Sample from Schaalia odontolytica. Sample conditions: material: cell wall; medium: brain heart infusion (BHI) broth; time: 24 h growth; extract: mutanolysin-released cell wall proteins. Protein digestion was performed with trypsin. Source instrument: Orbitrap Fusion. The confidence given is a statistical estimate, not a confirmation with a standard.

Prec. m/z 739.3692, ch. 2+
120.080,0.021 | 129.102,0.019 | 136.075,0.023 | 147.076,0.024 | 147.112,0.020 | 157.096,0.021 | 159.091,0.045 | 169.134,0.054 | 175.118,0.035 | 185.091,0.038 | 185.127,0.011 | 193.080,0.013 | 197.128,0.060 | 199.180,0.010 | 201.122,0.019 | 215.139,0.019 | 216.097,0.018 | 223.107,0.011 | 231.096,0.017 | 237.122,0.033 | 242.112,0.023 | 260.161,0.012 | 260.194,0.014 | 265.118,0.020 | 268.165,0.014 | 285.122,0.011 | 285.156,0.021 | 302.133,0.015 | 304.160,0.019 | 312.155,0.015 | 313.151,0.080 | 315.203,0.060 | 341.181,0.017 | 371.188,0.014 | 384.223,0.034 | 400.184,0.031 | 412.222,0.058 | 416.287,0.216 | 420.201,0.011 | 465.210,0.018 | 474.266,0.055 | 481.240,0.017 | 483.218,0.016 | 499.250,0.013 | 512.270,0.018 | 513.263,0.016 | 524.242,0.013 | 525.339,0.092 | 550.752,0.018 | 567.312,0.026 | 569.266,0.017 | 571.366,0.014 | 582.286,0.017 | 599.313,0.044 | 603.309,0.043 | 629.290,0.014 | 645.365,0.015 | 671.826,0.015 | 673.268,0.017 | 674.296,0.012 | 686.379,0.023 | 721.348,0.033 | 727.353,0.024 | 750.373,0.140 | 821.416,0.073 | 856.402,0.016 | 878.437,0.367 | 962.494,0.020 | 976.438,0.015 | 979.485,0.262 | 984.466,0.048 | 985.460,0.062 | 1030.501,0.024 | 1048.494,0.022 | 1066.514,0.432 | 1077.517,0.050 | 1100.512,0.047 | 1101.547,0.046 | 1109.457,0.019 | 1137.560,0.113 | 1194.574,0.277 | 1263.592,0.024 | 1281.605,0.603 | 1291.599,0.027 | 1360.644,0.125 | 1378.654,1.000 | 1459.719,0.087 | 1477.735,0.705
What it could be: {"VPSGASTGAFEAVER": "almost certain, 99%"}
Elemental formula: C63H100N18O23
Precursor error: +2.0 ppm
Source protein: Enolase (eno, A0A2X0U5Q7)
Measured neutral mass: 1476.724 Da
Specificity: one end was not made by the enzyme
Order taken from the database: A12-V13
Interpreted peaks: 1378.654 -> y14, 1477.735 -> p, 1281.605 -> y13, 1066.514 -> y10, 878.437 -> y8, 1194.574 -> y12, 979.485 -> y9, 750.373 -> y6, 1360.644 -> y14-H2O, 1137.560 -> y11, 313.151 -> internal-PSGA, 821.416 -> y7, 197.128 -> b2, 412.222 -> b5, 474.266 -> y4, 169.134 -> a2, 603.309 -> y5, 185.091 -> internal-PS, 175.118 -> y1, 384.223 -> a5, 400.184 -> internal-PSGAS, 1263.592 -> y13-H2O, 242.112 -> internal-PSG, 1048.494 -> y10-H2O, 157.096 -> internal-PS-CO, 120.080 -> F immonium, 304.160 -> y2, 216.097 -> internal-SGA, 582.286 -> b7-H2O, 481.240 -> b6-H2O, 341.181 -> b4, 499.250 -> b6